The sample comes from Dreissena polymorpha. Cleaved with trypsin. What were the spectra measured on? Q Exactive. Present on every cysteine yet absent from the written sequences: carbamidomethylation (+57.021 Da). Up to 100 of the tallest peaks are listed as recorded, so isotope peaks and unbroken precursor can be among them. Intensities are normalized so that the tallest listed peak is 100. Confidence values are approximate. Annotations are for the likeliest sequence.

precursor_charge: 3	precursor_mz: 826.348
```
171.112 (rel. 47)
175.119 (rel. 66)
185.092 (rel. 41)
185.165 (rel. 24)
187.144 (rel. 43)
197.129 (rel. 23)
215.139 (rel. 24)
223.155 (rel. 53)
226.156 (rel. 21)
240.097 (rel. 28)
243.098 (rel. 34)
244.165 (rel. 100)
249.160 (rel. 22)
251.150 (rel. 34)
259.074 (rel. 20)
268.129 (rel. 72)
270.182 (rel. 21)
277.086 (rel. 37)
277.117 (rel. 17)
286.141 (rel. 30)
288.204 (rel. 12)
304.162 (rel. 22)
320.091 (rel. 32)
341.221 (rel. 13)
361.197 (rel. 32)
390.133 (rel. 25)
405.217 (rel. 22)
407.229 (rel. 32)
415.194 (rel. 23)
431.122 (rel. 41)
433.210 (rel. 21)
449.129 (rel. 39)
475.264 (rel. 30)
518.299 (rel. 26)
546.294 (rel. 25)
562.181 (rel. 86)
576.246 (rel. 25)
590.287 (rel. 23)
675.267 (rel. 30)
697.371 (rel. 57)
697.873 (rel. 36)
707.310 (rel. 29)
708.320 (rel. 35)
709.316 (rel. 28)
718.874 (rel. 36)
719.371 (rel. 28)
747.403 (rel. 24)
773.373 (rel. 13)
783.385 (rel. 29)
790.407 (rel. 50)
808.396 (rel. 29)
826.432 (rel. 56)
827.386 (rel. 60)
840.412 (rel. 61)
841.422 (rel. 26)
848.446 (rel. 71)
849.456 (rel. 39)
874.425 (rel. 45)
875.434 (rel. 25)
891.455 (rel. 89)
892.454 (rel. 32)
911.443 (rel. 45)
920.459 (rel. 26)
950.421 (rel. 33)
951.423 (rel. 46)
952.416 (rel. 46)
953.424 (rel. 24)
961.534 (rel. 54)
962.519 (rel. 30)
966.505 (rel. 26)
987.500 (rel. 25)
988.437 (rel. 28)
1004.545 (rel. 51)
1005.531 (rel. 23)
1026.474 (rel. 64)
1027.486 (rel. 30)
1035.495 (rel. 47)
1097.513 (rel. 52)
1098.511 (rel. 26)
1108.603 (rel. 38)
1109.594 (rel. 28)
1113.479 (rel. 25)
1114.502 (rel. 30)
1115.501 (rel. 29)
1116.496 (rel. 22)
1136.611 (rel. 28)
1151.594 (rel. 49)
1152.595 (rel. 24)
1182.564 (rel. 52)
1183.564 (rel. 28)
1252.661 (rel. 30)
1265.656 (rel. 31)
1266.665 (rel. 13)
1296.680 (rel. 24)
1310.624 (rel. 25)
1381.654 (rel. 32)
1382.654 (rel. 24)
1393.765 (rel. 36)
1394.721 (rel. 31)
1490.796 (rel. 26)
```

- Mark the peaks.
  226.156 -> y(2)-H2O, 243.098 -> b(2), 244.165 -> y(2), 390.133 -> b(3), 407.229 -> y(3), 562.181 -> b(5), 675.267 -> b(6), 783.385 -> y(7), 840.412 -> y(8), 841.422 -> y(8) 13C, 911.443 -> y(9), 1026.474 -> y(10), 1027.486 -> y(10) 13C, 1097.513 -> y(11), 1098.511 -> y(11) 13C

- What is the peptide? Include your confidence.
  [Acetyl]-AEM[Oxidation]GDIGEDFEQADAGSSTTYPK
Conf.: near certain
Probably co-isolated: HIFVSCEDPKEAVEWYTVIR (3+), giving 175.119 -> y(1), 251.150 -> b(2), 288.204 -> y(2), 966.505 -> y(7), 1136.611 -> y(9), 1265.656 -> y(10), 1490.796 -> y(12)